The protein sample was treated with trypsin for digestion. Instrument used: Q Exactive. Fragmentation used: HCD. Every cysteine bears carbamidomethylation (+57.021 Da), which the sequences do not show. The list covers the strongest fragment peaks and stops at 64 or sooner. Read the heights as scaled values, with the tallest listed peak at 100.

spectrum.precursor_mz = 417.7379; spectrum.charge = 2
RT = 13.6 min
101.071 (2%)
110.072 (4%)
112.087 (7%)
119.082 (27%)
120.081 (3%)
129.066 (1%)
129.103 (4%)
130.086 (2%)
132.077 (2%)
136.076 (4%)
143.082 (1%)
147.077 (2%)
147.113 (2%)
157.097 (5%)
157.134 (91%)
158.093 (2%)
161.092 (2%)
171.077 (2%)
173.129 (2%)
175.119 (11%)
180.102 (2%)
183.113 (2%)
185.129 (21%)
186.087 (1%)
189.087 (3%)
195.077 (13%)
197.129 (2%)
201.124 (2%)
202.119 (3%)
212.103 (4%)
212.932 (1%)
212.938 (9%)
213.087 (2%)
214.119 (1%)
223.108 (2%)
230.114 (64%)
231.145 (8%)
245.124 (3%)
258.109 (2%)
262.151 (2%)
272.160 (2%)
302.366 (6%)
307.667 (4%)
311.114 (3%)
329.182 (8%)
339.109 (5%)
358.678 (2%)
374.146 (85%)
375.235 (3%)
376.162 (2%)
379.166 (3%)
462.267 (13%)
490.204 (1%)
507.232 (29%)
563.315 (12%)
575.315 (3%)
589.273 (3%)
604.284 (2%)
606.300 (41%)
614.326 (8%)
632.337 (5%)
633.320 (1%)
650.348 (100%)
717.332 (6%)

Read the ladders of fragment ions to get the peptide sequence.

Precursor at m/z 417.7379 and 2+, hence neutral mass 833.461 Da.

The y series goes from the C-terminus, and its starting value is water plus a proton (19.018):
y1 175.119: +156.101 = R
y2 262.151: +87.032 = S
y3 375.235: +113.084 = L/I
y4 462.267: +87.032 = S
y5 563.315: +101.048 = T
y6 650.348: +87.033 = S
Whole peptide (MH+) minus the last y ion: 184.12 = maybe A + L/I; order not shown

b ladder (N-terminus first), start = proton (1.007):
b2 185.129: +184.122 = maybe A + L/I; order not shown
b3 272.160: +87.031 = S

The steps fix [184.122 Da]STSLSR, where a mass stands for residues that they leave open. L is written for L/I.

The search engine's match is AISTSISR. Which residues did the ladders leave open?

Gap 184.122 -> AI (184.121)
The whole peptide comes to 833.461 Da, against 833.461 measured.

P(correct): 99%
Fragment annotation:
650.35,y6
157.13,a2
185.13,b2
462.27,y4
563.32,y5
175.12,y1
112.09,immonium R-NH3
632.34,y6-H2O
245.12,y2-NH3
375.24,y3
158.09,y1-NH3
272.16,b3
262.15,y2
633.32,y6-NH3